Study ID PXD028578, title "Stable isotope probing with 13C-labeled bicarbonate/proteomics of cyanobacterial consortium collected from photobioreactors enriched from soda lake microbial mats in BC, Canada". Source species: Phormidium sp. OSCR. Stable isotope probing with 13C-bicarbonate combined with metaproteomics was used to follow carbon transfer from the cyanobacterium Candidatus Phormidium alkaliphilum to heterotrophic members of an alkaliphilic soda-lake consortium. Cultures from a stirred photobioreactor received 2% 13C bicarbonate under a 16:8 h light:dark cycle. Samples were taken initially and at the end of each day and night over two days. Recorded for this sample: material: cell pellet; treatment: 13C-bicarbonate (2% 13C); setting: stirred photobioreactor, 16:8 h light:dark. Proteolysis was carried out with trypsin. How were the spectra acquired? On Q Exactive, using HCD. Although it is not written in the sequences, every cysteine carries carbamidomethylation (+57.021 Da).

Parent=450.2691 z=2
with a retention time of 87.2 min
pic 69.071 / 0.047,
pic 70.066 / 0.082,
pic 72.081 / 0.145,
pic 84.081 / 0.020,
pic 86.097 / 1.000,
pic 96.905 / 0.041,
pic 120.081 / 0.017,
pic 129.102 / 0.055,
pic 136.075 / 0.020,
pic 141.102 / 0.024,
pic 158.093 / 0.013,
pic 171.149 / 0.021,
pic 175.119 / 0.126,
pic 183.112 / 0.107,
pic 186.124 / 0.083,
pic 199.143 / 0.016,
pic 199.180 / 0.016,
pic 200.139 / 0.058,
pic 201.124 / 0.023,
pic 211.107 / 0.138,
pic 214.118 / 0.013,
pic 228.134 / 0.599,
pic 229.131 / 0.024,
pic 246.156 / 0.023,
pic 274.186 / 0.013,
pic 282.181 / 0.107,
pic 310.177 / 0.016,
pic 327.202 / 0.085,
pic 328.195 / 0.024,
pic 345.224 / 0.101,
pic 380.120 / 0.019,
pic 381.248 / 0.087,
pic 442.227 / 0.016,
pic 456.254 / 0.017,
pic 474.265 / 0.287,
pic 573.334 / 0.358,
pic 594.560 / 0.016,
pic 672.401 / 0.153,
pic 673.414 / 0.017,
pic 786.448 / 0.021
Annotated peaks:
72.081 → imm. V
86.097 → imm. L/I
158.093 → y1-NH3
171.149 → int. VV-CO
175.119 → y1
186.124 → int. NV-CO
199.143 → int. VV
200.139 → a2
211.107 → b2-NH3
214.118 → int. NV
228.134 → b2
229.131 → y2-NH3
246.156 → y2
310.177 → b3-NH3
327.202 → b3
328.195 → y3-NH3
345.224 → y3
442.227 → int. NVVE
456.254 → y4-H2O
474.265 → y4
573.334 → y5
672.401 → y6
786.448 → y7
Suggested sequence: INVVEVAR
Match probability: 0.99
Close rivals: n/a
Modified residues: none
Elemental formula: C39H70N12O12
Calculated monoisotopic mass: 898.5236 Da
Mass error: +0.0 ppm
Matched intensity: 82%
Backbone bonds with an ion: 7 of 7
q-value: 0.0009